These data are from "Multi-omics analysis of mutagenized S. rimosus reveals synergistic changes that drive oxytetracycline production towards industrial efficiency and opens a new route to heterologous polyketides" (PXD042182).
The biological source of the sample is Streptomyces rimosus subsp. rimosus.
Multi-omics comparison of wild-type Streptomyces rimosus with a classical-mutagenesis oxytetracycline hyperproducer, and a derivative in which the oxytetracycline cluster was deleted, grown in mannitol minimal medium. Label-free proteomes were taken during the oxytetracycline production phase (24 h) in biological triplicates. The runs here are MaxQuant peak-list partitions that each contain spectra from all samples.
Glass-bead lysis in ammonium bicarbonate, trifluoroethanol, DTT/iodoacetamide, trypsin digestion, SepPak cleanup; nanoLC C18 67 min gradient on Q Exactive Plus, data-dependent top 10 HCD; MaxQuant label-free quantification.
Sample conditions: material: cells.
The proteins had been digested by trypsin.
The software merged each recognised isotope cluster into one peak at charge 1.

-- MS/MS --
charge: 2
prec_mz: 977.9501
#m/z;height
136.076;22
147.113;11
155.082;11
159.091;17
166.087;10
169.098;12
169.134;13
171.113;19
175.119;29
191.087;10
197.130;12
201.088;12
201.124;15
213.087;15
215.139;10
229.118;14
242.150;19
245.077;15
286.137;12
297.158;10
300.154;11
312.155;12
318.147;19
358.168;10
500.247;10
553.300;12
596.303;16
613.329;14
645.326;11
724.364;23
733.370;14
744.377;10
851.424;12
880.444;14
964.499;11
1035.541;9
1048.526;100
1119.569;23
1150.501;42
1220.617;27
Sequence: GLAETVDQSLM(ox)ELDEAAF (possible)
Explained peaks: y1 (166.087), b2 (171.113), b3 (242.150), b6-18 (553.300)